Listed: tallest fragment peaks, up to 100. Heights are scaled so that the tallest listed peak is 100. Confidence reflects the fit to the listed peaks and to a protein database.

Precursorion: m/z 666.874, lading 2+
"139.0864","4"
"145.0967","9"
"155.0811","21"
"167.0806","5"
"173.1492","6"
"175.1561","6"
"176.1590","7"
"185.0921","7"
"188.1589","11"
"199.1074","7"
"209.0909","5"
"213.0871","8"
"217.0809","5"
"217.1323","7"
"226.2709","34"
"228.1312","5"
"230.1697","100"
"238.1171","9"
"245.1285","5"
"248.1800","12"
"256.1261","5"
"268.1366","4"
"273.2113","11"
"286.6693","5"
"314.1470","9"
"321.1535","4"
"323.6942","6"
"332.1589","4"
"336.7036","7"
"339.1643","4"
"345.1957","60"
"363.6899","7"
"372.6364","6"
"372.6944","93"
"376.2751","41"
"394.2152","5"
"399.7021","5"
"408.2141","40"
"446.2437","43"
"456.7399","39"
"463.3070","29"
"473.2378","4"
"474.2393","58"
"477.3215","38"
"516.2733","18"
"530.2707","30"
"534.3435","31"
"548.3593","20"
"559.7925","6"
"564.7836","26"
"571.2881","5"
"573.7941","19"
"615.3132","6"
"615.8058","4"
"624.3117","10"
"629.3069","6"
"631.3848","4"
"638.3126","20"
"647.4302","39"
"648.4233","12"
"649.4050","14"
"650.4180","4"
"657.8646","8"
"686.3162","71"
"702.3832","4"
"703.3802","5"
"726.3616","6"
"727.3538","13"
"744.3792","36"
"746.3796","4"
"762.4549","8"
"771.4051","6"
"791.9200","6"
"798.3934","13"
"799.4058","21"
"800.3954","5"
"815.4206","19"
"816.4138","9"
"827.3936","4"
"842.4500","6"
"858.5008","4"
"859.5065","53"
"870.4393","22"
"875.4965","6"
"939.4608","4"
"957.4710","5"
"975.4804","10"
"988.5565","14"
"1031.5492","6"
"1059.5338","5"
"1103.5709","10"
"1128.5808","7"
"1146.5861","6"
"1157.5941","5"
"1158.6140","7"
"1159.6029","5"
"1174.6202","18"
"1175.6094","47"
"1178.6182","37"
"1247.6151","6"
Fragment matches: {"376.2751": "y1", "463.3070": "y2", "534.3435": "y3", "647.4302": "y4", "762.4549": "y5", "859.5065": "y6", "988.5565": "y7", "345.1957": "b1", "474.2393": "b2", "571.2881": "b3", "686.3162": "b4", "799.4058": "b5", "870.4393": "b6", "957.4710": "b7", "939.4608": "b7-18", "446.2437": "a2", "771.4051": "a5", "842.4500": "a6", "657.8646": "precursor-18^2+", "230.1697": "whole tag"}
Possible peptides:
1. [TMT6plex]-DEPDIASK[TMT6plex] - 99%
Theoretical neutral mass: 1331.7338 Da; Explained intensity: 39%; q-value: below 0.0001; Protein: Protein ITPRID2 (ITPRID2, P28290); Protein positions: 192-199; Taxon: Homo sapiens; Measured neutral mass: 1331.733 Da; Residues whose order the peaks leave open: none

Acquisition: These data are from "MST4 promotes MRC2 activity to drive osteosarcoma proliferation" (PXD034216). Derived from Homo sapiens. The enzyme used for digestion was trypsin. How were the spectra acquired? On Orbitrap Fusion, using HCD.